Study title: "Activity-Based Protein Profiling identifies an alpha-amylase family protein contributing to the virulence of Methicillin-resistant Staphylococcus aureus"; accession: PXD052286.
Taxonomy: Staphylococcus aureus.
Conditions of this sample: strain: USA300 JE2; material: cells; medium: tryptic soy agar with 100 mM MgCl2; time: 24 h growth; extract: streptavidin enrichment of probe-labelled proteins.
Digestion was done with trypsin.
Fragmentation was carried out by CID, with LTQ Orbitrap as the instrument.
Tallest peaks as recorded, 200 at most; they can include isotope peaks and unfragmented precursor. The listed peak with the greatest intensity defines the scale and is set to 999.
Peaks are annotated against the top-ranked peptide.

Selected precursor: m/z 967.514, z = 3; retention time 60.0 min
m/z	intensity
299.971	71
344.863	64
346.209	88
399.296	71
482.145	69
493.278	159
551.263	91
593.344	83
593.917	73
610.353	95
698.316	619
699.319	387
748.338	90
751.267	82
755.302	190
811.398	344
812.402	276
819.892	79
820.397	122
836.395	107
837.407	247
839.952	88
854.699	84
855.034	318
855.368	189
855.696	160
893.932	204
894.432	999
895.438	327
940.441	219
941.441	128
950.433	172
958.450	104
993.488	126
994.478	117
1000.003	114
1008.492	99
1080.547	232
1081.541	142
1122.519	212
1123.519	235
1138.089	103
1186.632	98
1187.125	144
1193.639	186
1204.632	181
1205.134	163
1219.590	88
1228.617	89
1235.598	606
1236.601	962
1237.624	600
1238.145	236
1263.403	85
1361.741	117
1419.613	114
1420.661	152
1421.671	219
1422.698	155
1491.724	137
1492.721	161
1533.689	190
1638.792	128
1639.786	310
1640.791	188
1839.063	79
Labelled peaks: 346.209 -> y3, 493.278 -> y4, 837.407 -> y7, 894.432 -> y8, 993.488 -> y9, 1080.547 -> y10, 1193.639 -> y11, 811.398 -> y15²⁺, 1186.632 -> y22²⁺, 820.397 -> y7-NH3, 1491.724 -> y14-NH3, 1228.617 -> y23-NH3²⁺, 610.353 -> b6-H2O, 895.438 -> y8+i, 1081.541 -> y10+i, 1187.125 -> y22²⁺+i, 1492.721 -> y14-NH3+i
Assignment: SINITVNPDILVIDEALSVGDQTFAQK 90%
Modified residues: none
Calculated monoisotopic mass: 2899.5179 Da
Cleavages seen: 9 of 26
Termini: one end was not made by the enzyme
Order not shown by the fragments: S1-T5, V6-V12, I13-A16, D21-T23, A25-K27